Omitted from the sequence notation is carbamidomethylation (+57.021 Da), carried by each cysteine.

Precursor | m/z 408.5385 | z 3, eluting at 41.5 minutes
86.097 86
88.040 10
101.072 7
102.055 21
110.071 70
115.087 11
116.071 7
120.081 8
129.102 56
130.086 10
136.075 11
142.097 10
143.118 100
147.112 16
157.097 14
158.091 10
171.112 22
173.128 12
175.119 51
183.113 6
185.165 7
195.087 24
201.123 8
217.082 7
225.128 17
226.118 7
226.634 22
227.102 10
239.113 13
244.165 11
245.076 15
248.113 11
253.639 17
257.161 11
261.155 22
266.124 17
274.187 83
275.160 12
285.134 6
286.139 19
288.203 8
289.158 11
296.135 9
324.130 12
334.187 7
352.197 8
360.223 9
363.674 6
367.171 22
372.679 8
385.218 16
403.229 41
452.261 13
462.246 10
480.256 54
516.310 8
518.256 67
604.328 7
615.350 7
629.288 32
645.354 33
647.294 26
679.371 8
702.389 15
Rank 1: LTHGAPEDEVR
Confidence in the match: almost certain, 99%
Error: -0.4 ppm
Matched intensity: 58%
Backbone bonds with an ion: 7 of 10
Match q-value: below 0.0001
Measured neutral mass: 1222.594 Da
Order taken from the database: L1-H3, G4-A5
Assignments: 86.097 -> immonium L/I | 88.040 -> immonium D | 102.055 -> immonium E | 110.071 -> immonium H | 158.091 -> y1-NH3 | 175.119 -> y1 | 195.087 -> internal-HG | 217.082 -> internal-ED-CO | 226.118 -> internal-GAP | 227.102 -> internal-PE | 239.113 -> internal-TH | 245.076 -> internal-ED | 257.161 -> y2-NH3 | 266.124 -> internal-HGA | 274.187 -> y2 | 289.158 -> b6(2+) | 296.135 -> internal-THG | 334.187 -> b3-H2O | 352.197 -> b3 | 363.674 -> y6-H2O(2+) | 367.171 -> internal-THGA | 372.679 -> y6(2+) | 385.218 -> y3-H2O | 403.229 -> y3 | 452.261 -> a5 | 462.246 -> b5-H2O | 480.256 -> b5 | 518.256 -> y4 | 629.288 -> y5-H2O | 647.294 -> y5

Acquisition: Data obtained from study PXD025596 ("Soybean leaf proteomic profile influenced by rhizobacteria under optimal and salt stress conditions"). Organism of origin: Glycine max. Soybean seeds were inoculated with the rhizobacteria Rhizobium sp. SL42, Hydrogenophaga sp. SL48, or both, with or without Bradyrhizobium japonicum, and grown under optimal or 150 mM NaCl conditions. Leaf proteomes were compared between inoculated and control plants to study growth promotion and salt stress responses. Experimental condition: material: leaf; setting: growth chamber, vermiculite; time: 28 days after planting. The peptides result from digestion with trypsin. The experiment used Q Exactive HF as its mass spectrometer.